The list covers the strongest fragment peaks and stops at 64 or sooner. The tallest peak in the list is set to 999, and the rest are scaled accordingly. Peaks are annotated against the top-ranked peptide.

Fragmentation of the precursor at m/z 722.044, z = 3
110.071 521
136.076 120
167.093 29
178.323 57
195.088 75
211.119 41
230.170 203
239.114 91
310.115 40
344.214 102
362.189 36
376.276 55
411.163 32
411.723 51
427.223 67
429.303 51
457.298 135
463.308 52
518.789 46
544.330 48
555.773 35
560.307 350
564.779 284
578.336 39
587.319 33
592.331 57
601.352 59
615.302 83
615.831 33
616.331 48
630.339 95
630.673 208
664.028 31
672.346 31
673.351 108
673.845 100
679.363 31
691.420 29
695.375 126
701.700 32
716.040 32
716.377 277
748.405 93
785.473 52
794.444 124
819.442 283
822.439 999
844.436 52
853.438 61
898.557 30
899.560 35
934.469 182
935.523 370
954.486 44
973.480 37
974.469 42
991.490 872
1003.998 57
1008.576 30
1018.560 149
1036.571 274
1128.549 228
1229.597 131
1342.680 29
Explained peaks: 748.41 is y4, 819.44 is y5 +A, 934.47 is y6 +D, 991.49 is y7 +G, 1128.55 is y8 +H, 564.78 is y8^2, 1229.60 is y9 +T, 615.30 is y9^2, 1342.68 is y10 +I, 344.21 is b1 +(tmt)-N, 457.30 is b2 +I, 560.31 is b3 +C, 822.44 is b5 +YV, 935.52 is b6 +I, 1036.57 is b7 +T, 587.32 is b8^2 +H, 615.83 is b9^2 +G, 973.48 is y7-H2O, 974.47 is y7-NH3, 555.77 is y8-H2O^2, 1018.56 is b7-H2O, 429.30 is a2, 794.44 is a5, 1008.58 is a7, 716.04 is parent-H2O^3, 167.09 is HG-CO internal, 195.09 is HG internal, 211.12 is TH-CO internal, 239.11 is TH internal, 310.12 is HGD internal, 411.16 is THGD internal, 544.33 is DAK(tmt) internal, 601.35 is K(tmt)DQ internal, 110.07 is immonium H, 136.08 is immonium Y, 230.17 is tag ion, 616.33 is b9^2 13C
Interpretation: (tmt)-NICYVITHGDAK(tmt)DQE (prob. 99%)
Modified residues: a TMT 6/10/11-plex tag on the N-terminus and a TMT 6/10/11-plex tag on K12 | Chemical formula: C88[13C]8H152N22[15N]2O30S | Monoisotopic mass: 2163.1036 Da | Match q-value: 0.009 | Measured neutral mass: 2163.110 Da

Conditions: Sample origin: Mus musculus. Recorded for this sample: strain: C57BL/6J; material: quadriceps muscle; extract: TiO2 phosphopeptide enrichment (acetyl-lysine flow-through); sex: male; mixed groups: young, aged, aged + Corylin, pooled reference. Protein cleavage by trypsin. The mass spectrometer used for acquisition was Orbitrap Fusion Lumos.